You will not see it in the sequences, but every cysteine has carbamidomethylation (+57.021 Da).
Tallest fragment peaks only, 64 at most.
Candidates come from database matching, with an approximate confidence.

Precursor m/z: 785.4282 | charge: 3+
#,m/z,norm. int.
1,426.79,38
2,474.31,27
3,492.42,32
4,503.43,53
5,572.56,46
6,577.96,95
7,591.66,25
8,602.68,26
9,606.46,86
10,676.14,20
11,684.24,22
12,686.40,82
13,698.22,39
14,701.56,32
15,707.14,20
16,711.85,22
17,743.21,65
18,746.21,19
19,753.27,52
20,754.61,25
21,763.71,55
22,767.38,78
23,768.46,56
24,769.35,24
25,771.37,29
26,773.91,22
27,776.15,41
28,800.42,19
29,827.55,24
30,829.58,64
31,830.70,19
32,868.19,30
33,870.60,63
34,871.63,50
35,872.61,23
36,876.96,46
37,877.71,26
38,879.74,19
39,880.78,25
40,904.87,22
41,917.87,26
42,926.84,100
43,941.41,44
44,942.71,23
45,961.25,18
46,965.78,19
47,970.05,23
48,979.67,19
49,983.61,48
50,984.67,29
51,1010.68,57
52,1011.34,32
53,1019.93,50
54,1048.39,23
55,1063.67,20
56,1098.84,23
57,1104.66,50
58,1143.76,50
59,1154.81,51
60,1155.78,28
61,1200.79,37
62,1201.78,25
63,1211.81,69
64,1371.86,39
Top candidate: RDTTPLSVLCGPDIQVVSVGIK
Confidence in the match: confident, 99%
Next best: none found
Modified residues: only the fixed ones | Formula: C102H176N28O33S | Calculated mass: 2353.2675 Da | Mass error: -2.0 ppm | Explained intensity: 63% | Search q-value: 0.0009 | Order not shown by the fragments: R1-T4, P5-S7, P12-D13
Explained peaks: b(17)²⁺ at 926.84, y(11)²⁺ at 577.96, y(12)²⁺ at 606.46, y(13)²⁺ at 686.40, y(12) at 1211.81, y(14)²⁺ at 743.21, y(8) at 829.58, b(8) at 870.60, b(14)²⁺ at 763.71, y(5) at 503.43, y(11) at 1154.81, b(19)²⁺ at 1019.93, b(21)²⁺ at 1104.66, b(10) at 1143.76, b(9) at 983.61, b(16)²⁺ at 876.96, b(10)²⁺ at 572.56, y(18)²⁺ at 941.41, y(13) at 1371.86, b(11) at 1200.79, y(7) at 701.56, b(9)²⁺ at 492.42, b(16)-H2O²⁺ at 868.19, b(9) M+1 at 984.67, b(7) at 771.37, y(11) M+1 at 1155.78, b(4) at 474.31, b(11) M+1 at 1201.78, y(9) at 942.71, b(20)²⁺ at 1048.39, b(18)²⁺ at 970.05, b(13)²⁺ at 707.14, y(8) M+1 at 830.70, b(18)-H2O²⁺ at 961.25

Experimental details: Sample species: Sus scrofa domesticus. Sample conditions: material: decellularized breast fatty tissue extracellular matrix. Peptides were generated by digestion with trypsin. MS instrument: LTQ Orbitrap Elite. Fragment tolerance: 0.5 m/z.